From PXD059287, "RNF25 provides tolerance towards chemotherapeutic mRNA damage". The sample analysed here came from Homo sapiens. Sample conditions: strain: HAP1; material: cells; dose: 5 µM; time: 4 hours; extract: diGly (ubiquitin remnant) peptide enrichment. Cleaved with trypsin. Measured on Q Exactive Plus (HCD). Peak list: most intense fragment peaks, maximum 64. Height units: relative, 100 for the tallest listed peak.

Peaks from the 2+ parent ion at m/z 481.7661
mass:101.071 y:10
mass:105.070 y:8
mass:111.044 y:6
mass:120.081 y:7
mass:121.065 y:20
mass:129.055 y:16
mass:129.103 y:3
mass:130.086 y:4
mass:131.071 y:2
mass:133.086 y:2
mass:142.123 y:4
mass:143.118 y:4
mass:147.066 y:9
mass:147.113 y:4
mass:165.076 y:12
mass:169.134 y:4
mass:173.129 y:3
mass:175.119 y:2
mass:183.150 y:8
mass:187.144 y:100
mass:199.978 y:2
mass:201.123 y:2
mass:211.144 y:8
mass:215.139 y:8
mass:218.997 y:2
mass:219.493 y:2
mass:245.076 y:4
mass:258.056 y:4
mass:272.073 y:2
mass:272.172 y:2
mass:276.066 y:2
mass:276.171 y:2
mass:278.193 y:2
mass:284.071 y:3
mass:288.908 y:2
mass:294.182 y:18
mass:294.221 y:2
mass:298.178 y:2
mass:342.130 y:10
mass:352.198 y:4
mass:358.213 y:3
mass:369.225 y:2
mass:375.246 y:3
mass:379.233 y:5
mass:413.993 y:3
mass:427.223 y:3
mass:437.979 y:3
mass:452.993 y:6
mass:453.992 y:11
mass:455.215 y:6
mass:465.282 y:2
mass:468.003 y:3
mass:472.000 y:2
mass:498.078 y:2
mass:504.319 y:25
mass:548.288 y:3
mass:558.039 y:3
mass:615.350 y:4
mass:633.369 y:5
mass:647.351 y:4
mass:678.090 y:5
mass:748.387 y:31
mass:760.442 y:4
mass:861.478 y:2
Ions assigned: 120.081 = imm F | 129.103 = y1-H2O | 130.086 = y1-NH3 | 147.113 = y1 | 183.150 = int. PI-CO | 187.144 = a2 | 211.144 = int. PI | 215.139 = b2 | 245.076 = int. DE | 276.171 = y2-H2O | 294.182 = y2 | 342.130 = int. DEP | 358.213 = int. PIF | 455.215 = int. IDEP | 504.319 = y4 | 615.350 = y5-H2O | 633.369 = y5 | 748.387 = y6 | 861.478 = y7
Candidate peptides:
* TIDEPIFK: 99%
Calculated monoisotopic mass: 961.5120 Da
Mass error: +5.8 ppm
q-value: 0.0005
Organism: Homo sapiens
Precursor neutral mass: 961.518 Da
Residues the ladder does not order: P5-I6